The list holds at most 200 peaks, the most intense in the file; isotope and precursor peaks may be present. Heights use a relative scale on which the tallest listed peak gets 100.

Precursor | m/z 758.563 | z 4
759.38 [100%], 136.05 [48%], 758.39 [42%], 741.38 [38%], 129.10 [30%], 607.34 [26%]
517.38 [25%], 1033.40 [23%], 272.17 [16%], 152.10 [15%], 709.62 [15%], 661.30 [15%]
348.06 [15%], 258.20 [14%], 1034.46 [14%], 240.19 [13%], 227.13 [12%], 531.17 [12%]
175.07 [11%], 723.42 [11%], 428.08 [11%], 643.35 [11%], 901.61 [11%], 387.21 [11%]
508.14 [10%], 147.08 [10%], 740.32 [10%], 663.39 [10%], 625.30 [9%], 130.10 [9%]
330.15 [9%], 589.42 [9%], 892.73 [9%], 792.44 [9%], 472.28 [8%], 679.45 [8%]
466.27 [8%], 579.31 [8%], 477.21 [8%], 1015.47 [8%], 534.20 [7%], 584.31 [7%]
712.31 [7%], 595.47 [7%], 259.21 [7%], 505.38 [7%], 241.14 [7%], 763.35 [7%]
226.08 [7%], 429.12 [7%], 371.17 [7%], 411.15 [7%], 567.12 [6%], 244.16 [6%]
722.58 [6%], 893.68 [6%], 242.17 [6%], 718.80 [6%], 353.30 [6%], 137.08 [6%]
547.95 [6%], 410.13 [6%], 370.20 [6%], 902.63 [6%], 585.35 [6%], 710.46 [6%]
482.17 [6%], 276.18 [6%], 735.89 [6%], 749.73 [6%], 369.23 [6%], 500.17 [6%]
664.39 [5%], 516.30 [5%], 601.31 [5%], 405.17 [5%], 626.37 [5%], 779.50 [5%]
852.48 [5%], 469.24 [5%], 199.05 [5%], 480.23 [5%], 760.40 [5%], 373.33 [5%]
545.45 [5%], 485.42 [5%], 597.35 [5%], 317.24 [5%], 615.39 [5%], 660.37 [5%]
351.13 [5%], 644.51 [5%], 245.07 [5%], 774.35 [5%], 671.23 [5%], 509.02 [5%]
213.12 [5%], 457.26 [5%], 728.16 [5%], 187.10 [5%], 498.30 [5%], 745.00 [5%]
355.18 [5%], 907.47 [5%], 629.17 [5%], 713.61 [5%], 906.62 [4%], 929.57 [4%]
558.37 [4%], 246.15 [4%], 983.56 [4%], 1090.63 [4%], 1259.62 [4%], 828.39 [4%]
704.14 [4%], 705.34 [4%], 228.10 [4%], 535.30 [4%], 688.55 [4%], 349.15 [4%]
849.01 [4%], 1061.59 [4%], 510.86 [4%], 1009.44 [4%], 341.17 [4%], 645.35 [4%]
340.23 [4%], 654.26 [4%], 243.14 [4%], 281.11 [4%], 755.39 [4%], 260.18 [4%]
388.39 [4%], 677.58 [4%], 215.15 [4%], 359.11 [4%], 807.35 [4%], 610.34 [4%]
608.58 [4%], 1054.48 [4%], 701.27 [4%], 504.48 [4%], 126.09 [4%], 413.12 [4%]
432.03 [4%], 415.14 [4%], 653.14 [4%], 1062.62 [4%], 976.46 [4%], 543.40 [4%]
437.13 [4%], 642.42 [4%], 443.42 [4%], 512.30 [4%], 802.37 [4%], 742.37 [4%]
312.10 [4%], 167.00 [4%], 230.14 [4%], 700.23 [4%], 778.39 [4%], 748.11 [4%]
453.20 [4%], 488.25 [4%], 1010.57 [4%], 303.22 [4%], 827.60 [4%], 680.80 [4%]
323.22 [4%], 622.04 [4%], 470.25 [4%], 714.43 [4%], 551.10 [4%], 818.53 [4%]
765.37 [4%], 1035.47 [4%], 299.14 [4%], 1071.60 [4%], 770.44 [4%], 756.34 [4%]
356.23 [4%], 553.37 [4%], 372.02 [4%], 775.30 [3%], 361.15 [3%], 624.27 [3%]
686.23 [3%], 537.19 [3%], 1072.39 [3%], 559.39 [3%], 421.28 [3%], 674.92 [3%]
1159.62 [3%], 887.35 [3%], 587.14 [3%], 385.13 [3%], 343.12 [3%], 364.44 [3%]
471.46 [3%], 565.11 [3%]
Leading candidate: EKEEKESDDKPEIEDVGS[+79.9663]DEEEEEK - 0.95
Modified residues: phosphorylation on S18; Theoretical neutral mass: 3030.2238 Da; Explained intensity: 13%; Bond coverage: 8 of 24; Protein: Heat shock protein HSP 90-alpha (Hsp90aa1, P07901); Location: 246-270
Ions assigned: 147.08 y1+; 276.18 y2+; 405.17 y3+; 534.20 y4+; 663.39 y5+; 792.44 y6+; 779.50 b13++; 901.61 b15++; 129.10 y1-H2O+; 976.46 y8-H3PO4+; 1033.40 y9-H3PO4+; 517.38 y9-H3PO4++; 624.27 y11-H3PO4++; 1071.60 b19-H3PO4++; 230.14 a2+; 258.20 b2+ or y2-H2O+; 1034.46 y9-H3PO4+ isotope

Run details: The sample derives from Mus musculus. Mass spectrometer used: Orbitrap Fusion Lumos. Fragment m/z values are accurate only to about 0.5.